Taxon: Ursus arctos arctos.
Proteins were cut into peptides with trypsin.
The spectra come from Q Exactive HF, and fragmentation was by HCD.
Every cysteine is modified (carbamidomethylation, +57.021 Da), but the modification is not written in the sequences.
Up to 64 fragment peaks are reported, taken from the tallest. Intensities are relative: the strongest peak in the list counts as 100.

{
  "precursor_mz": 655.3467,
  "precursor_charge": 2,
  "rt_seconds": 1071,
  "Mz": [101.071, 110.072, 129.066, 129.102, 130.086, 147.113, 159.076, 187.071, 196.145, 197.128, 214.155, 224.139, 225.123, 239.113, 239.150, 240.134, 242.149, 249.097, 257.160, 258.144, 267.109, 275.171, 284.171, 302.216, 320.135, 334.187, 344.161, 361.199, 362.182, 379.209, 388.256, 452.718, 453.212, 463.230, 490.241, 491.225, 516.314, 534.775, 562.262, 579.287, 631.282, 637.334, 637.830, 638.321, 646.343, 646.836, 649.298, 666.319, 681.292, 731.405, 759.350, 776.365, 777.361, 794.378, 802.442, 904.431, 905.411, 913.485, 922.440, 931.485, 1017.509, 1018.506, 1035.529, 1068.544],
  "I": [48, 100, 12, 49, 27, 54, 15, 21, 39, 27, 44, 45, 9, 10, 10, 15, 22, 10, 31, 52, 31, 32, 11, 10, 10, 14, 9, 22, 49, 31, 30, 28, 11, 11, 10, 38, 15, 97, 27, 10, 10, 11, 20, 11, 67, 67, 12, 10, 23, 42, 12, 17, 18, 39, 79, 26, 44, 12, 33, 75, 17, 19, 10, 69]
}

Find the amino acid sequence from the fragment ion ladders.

The precursor has m/z 655.3467 and charge 2+, which gives a neutral mass of 1308.679 Da.

The y series goes from the C-terminus, and its starting value is water plus a proton (19.018):
y1 147.113: +128.095 = K
y2 275.171: +128.058 = Q
y3 388.256: +113.085 = L/I
y4 516.314: +128.058 = Q
y6 731.405: +215.091 = a gap that could be N + T, or Q + S
y7 802.442: +71.037 = A
y8 931.485: +129.043 = E
y9 1068.544: +137.059 = H
The gap from the last y ion to the whole peptide (MH+) is 241.14, which corresponds to a gap that could be L/I + Q

In the b series, reading runs from the N-terminus and begins at a proton (1.007):
b2 242.149: +241.142 = a gap that could be L/I + Q
b3 379.209: +137.060 = H
b5 579.287: +200.078 = a gap that could be A + E
b6 666.319: +87.032 = S
b7 794.378: +128.059 = Q
b8 922.440: +128.062 = Q
b9 1035.529: +113.089 = L/I
Delta (MH+ - H2O - last b): 256.15 = a gap that could be K + Q

The steps fix [241.142]HEASQQLQK, where a mass stands for residues that they leave open. Mass does not tell L from I, so L stands for either.

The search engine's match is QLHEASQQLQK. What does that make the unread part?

Gap 241.142 -> QL (241.143)
Its calculated mass is 1308.679 Da, and the precursor gives 1308.679.

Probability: 0.99
Peak annotations:
mz,ion
101.07,a1+
110.07,imm. H
129.10,y1-H2O+
130.09,y1-NH3+
147.11,y1+
159.08,internal AS
214.16,a2+
224.14,b2-H2O+
225.12,b2-NH3+
239.11,internal HE-CO
242.15,b2+
249.10,internal HE-H2O
257.16,y2-H2O+
258.14,y2-NH3+
267.11,internal HE
275.17,y2+
361.20,b3-H2O+
362.18,b3-NH3+
379.21,b3+
388.26,y3+
452.72,b8-H2O++
453.21,b8-NH3++
490.24,b4-H2O+
491.23,b4-NH3+
516.31,y4+
534.78,y9++
562.26,b5-NH3+
579.29,b5+
638.32,a6+
646.34,precursor-H2O++
646.84,precursor-NH3++
649.30,b6-NH3+
666.32,b6+
731.41,y6+
776.37,b7-H2O+
794.38,b7+
802.44,y7+
904.43,b8-H2O+
905.41,b8-NH3+
922.44,b8+
931.49,y8+
1017.51,b9-H2O+
1018.51,b9-H2O+ M+1
1035.53,b9+
1068.54,y9+